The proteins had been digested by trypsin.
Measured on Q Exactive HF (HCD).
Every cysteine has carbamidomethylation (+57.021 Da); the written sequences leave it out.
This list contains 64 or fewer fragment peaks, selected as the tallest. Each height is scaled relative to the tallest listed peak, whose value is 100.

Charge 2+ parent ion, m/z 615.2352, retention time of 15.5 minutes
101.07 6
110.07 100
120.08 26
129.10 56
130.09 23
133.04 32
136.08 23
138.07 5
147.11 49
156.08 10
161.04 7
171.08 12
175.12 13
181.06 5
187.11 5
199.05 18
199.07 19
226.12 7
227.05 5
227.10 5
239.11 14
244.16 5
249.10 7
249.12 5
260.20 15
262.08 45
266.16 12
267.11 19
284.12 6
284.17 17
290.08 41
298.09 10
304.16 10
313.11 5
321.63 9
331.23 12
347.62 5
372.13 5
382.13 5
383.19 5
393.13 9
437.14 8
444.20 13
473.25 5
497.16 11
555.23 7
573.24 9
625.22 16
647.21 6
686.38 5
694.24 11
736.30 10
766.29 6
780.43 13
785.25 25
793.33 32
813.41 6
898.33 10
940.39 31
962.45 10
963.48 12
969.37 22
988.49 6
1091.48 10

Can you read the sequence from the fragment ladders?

The precursor at m/z 615.2352 with charge 2+ has a neutral mass of 1228.456 Da.

With water plus a proton (19.018) as the starting point, the y ladder from the C-terminus reads:
y1 147.11: +128.09 = K
y2 284.17: +137.06 = H
y3 444.20: +160.03 = C(+57.02)
y4 573.24: +129.04 = E
y5 736.30: +163.06 = Y
y6 793.33: +57.03 = G
y7 940.39: +147.06 = F
Step from the last y ion to MH+: 289.07 = a gap that may be C(+57.02) + E (this step gives no order)

Here is the b series, read from the N-terminus and starting from a proton (1.007):
b2 290.08: +289.07 = a gap that may be C(+57.02) + E (this step gives no order)
b3 437.14: +147.06 = F

From these steps alone: <gap 289.07>FGYECHK.

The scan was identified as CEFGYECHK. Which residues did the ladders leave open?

C[+57.0215]E accounts for the 289.07 gap (calc. 289.073).
Total: 1228.464 Da calculated, 1228.456 Da from the precursor.

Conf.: 0.99
Marked peaks: immonium H at 110.07, immonium F at 120.08, y_1-H2O at 129.10, y_1-NH3 at 130.09, a_1 at 133.04, immonium Y at 136.08, y_1 at 147.11, a_2 at 262.08, y_2-H2O at 266.16, y_2 at 284.17, b_2 at 290.08, int(CH) at 298.09, b_3 at 437.14, y_3 at 444.20, y_4-H2O at 555.23, y_4 at 573.24, y_5 at 736.30, y_6 at 793.33, y_7 at 940.39